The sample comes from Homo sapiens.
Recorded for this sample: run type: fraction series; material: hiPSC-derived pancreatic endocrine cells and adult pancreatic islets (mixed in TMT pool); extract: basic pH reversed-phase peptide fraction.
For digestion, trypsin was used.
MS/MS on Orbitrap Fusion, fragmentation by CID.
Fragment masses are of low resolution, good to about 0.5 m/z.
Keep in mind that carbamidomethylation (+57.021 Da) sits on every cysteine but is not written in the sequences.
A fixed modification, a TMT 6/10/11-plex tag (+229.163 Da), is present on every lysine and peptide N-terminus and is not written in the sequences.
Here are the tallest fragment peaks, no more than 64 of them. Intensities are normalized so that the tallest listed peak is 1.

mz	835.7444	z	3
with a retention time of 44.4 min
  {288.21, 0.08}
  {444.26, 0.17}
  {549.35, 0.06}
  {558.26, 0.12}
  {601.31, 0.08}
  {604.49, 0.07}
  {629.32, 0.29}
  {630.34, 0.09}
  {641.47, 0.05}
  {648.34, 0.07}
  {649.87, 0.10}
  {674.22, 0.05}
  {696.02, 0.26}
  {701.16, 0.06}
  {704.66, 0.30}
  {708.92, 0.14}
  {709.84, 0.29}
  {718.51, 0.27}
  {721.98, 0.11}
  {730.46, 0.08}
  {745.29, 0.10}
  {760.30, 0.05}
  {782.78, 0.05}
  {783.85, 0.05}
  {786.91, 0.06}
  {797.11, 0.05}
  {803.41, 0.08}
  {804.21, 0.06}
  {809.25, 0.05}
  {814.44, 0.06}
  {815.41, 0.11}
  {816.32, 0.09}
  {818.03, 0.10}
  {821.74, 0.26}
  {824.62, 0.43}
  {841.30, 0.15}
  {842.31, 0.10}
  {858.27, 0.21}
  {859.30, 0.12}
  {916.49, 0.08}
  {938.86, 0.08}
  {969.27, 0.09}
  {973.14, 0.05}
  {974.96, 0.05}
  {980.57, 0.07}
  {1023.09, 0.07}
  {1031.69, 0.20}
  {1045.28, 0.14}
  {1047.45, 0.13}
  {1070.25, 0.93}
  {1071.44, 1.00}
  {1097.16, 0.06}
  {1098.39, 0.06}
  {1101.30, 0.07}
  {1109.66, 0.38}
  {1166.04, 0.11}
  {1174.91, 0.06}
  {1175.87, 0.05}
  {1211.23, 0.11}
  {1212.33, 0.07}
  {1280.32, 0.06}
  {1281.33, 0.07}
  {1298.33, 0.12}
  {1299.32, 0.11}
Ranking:
1. VDNAPDQQNSHPDLAQEEIR (0.99)
Modifications: only the fixed ones; Bonds covered: 15 of 19; Protein's organism: Homo sapiens; Neutral mass: 2504.211 Da; Stretches of unproven order: V1-D2, P5-D6, N9-S10, P12-D13
Ions assigned: 288.21 [y2], 444.26 [b2], 558.26 [b3], 604.49 [y10 2+], 629.32 [b4], 630.34 [b4 iso1], 649.87 [b10 2+ or y17 3+], 674.22 [y5], 704.66 [y12 2+], 718.51 [b11 2+], 745.29 [y6], 815.41 [b13-H2O 2+], 824.62 [b13 2+], 841.30 [b6], 842.31 [b6 iso1], 858.27 [y7], 859.30 [y7 iso1], 916.49 [b15 2+], 938.86 [y16 2+], 969.27 [b7], 980.57 [b16 2+], 1031.69 [y18 2+], 1045.28 [b17 2+], 1070.25 [y9], 1109.66 [b18 2+], 1166.04 [b19 2+], 1298.33 [b10], 1299.32 [b10 iso1]